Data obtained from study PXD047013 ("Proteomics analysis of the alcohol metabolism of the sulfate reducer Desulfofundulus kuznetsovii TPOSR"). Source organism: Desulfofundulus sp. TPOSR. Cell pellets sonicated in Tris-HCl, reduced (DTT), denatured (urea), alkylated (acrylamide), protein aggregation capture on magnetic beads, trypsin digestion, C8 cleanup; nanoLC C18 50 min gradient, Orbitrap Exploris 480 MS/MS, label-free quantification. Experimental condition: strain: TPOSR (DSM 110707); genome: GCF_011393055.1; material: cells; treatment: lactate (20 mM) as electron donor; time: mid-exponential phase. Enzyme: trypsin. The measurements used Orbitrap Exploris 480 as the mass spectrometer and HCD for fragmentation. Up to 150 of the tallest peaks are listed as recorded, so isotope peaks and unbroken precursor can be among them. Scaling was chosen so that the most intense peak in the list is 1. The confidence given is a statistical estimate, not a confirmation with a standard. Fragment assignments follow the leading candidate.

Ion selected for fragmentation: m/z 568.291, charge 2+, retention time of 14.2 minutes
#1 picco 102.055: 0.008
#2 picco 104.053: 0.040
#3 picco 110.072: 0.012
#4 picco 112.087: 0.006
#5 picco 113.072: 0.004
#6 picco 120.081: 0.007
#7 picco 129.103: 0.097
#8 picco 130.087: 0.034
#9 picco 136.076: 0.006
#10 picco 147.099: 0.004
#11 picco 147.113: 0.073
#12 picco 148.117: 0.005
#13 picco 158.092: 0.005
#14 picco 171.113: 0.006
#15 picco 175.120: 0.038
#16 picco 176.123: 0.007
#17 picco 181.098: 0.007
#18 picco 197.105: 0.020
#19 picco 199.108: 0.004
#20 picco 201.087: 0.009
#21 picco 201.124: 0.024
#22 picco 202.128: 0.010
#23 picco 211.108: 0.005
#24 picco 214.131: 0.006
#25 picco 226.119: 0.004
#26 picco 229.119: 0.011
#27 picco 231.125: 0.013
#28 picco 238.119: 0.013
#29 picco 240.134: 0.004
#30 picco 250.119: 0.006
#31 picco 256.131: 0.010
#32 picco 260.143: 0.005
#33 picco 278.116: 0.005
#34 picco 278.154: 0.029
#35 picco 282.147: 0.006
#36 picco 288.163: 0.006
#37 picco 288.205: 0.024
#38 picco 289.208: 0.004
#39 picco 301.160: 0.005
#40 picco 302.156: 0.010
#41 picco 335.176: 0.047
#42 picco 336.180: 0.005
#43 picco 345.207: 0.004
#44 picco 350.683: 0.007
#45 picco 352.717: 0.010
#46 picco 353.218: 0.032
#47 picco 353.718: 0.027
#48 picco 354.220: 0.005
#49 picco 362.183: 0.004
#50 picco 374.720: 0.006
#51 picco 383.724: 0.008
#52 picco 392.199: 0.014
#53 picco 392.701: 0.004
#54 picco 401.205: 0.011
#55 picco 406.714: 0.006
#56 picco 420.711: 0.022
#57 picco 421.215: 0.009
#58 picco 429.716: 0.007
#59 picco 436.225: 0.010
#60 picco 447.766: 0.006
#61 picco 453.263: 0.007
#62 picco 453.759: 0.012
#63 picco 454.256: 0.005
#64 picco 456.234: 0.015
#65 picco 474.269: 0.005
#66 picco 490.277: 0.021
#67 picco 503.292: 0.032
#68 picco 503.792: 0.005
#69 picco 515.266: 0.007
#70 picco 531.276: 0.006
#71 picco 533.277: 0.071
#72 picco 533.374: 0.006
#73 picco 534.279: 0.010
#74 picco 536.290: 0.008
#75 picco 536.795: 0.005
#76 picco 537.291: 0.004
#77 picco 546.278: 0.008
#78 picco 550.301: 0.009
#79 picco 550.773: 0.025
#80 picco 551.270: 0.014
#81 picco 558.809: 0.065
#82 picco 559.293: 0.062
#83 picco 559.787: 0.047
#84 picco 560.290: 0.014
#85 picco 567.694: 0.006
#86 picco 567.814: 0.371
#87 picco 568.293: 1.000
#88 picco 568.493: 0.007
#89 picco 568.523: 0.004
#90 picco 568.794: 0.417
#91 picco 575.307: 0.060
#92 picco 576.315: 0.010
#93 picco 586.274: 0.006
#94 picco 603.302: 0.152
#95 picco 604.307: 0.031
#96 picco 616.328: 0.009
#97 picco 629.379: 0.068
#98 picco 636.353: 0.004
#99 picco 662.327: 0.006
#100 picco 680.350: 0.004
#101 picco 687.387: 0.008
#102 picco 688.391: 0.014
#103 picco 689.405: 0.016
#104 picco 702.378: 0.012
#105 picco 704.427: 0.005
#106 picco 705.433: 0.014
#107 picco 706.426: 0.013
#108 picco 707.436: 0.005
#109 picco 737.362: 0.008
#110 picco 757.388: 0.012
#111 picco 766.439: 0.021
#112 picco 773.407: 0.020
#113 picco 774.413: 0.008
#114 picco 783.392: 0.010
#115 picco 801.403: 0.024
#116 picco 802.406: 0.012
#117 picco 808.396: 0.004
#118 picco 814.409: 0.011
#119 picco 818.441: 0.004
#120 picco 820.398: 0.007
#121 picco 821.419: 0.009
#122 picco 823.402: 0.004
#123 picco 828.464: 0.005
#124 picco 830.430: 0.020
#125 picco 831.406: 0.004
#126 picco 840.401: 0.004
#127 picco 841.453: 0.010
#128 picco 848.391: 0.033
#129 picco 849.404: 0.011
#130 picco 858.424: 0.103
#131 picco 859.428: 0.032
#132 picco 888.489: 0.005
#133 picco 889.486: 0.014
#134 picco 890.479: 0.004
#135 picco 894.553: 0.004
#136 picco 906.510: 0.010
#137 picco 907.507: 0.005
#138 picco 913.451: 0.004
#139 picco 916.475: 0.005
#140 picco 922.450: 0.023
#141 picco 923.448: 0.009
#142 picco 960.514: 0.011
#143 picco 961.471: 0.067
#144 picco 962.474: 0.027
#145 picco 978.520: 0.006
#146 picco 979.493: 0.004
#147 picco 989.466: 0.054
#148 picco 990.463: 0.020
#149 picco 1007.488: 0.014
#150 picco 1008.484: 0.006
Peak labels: y1 (147.113); y2 (278.154); y3 (335.176); y4 (436.225); y5 (533.277); y6 (680.350); y7 (737.362); y10 (922.450); b2 (214.131); b6 (456.234); b7 (603.302); b7(2+) (302.156); b8(2+) (350.683); b9 (801.403); b9(2+) (401.205); b10 (858.424); b10(2+) (429.716); b11 (989.466); y1-H2O (129.103); y1-NH3 (130.087); y2-H2O (260.143); y5-H2O (515.266); b2-NH3 (197.105); b7-NH3 (586.274); b9-H2O (783.392); b9-H2O(2+) (392.199); b10-H2O(2+) (420.711); a7 (575.307); a9 (773.407); a10 (830.430); a11 (961.471); prec(2+) (568.293); internal PT-CO (171.113); internal PT-H2O (181.098); internal PT (199.108); internal PTG-H2O (238.119); internal PTG (256.131); imm M (104.053); imm R-NH3 (112.087); imm F (120.081); y1 M+1 (148.117); y3 M+1 (336.180); b9-H2O(2+) M+1 (392.701); b10-H2O(2+) M+1 (421.215); y5 M+1 (534.279); prec(2+) M+1 (568.794); a7 M+1 (576.315); b7 M+1 (604.307); a9 M+1 (774.413); b9 M+1 (802.406); b10 M+1 (859.428); y10 M+1 (923.448); a11 M+1 (962.474); b11 M+1 (990.463)
Rank 1: GRGGAGFPTGMK (confidence 99%)
Calculated monoisotopic mass: 1134.5604 Da
Bond coverage: 8 of 11
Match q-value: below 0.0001
Measured neutral mass: 1134.567 Da
Residues whose order the peaks leave open: G1-R2, G3-A5